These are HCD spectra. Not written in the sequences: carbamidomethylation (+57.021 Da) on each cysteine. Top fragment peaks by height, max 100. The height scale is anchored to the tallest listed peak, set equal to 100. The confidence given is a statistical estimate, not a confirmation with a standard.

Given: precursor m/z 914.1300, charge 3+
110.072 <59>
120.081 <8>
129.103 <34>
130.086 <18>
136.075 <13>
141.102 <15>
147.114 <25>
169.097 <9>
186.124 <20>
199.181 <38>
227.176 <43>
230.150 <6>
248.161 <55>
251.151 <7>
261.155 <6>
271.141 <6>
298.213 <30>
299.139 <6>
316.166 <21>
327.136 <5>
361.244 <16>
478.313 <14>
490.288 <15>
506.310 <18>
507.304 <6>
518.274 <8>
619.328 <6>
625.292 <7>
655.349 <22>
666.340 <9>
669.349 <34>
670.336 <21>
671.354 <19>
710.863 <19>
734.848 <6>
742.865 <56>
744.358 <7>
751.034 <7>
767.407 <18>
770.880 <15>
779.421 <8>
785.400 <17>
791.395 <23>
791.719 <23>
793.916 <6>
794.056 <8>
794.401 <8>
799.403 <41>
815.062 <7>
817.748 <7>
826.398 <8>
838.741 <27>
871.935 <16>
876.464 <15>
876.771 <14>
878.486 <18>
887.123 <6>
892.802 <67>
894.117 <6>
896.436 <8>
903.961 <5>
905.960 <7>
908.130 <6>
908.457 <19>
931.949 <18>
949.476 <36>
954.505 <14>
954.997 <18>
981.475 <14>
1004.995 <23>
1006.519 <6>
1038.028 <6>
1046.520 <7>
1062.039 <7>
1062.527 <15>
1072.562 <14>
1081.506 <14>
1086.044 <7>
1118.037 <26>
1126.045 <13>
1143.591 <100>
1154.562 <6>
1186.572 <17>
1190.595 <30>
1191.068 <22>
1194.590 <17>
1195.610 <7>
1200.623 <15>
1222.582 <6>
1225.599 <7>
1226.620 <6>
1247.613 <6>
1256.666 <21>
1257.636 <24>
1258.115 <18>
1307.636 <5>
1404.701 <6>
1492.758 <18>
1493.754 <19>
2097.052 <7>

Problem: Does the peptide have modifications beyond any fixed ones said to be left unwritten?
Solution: Reportable modification: yes; oxidation on M13.

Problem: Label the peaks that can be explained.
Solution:
y1 +K	147.114
y2 +T	248.161
y3 +I	361.244
y4 +E	490.288
y5 +E	619.328
y9	1046.520
y10 +P	1143.591
y11 +I	1256.666
y13++ +HM(ox)	770.880
y16++ +GHQ	931.949
y17++ +V	981.475
y18++ +I	1038.028
y19++ +C	1118.037
y20++ +H	1186.572
y21+++ +A	815.062
y22++ +A	1257.636
y22+++	838.741
b2 +LL	227.176
b3 +A	298.213
b5 +AH	506.310
b6 +C	666.340
b7 +I	779.421
b8 +V	878.486
b10 +GH	1072.562
b11 +Q	1200.623
b12++ +H	669.349
b13++ +M(ox)	742.865
b14++ +I	799.403
b18++	1004.995
b20++ +LE	1126.045
b21++ +E	1190.595
y1-H2O	129.103
y1-NH3	130.086
y2-H2O	230.150
y14-NH3++	826.398
y19-CH4SO++	1086.044
a2	199.181
a5	478.313
precursor-CH4SO+++	892.802
precursor-H2O+++	908.130
precursor-NH3+++	908.457
H immonium	110.072

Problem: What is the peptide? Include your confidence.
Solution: LLAAHCIVGHQHM(ox)IPENALEEITK 90%